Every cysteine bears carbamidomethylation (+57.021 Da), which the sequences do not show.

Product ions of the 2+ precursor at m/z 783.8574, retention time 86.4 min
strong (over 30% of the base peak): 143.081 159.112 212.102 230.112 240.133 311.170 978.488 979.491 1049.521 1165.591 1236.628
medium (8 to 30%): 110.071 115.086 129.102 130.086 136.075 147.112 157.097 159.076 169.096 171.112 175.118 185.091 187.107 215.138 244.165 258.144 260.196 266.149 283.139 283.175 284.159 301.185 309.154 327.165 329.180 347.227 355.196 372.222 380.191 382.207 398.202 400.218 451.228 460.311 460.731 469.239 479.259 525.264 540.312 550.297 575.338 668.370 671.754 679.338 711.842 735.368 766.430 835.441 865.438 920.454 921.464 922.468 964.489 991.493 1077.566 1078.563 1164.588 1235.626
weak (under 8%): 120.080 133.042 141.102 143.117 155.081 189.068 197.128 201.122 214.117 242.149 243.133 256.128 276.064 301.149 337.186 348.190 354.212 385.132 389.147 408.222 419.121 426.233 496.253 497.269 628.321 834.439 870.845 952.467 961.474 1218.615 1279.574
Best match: VGMDDPSSVEFVER
ID confidence: 90%
Alternative assignments: none
Molecular formula: C66H103N17O25S
Monoisotopic mass: 1565.7032 Da
Error: -1.9 ppm
Explained intensity: 10%
Cleavages seen: 8 of 13
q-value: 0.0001
From protein: Sorting nexin-2 (SNX1, A0A671UAB7)
Residues: 266-279
Precursor neutral mass: 1565.700 Da
Order taken from the database: V1-G2, S8-V9, F11-E13
Peak assignments: 120.080 is immonium F; 129.102 is a2; 157.097 is b2; 175.118 is y1; 525.264 is y9++; 550.297 is y4; 679.338 is y5; 865.438 is y7; 952.467 is y8; 1049.521 is y9; 1279.574 is y11
Likely also present: AASVASVGSVCDLSLK (2+), giving 143.081 is b2; 147.112 is y1; 230.112 is b3; 260.196 is y2; 329.180 is b4; 347.227 is y3; 400.218 is b5; 460.311 is y4; 575.338 is y5; 735.368 is y6; 834.439 is y7; 921.464 is y8; 978.488 is y9; 1164.588 is y11; 1235.626 is y12

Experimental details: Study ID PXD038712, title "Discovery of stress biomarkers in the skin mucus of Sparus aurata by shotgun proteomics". Derived from Sparus aurata. Recorded for this sample: material: skin mucus; treatment: hypoxia. Enzymatic digestion was performed using trypsin. Analysis was carried out on Q Exactive.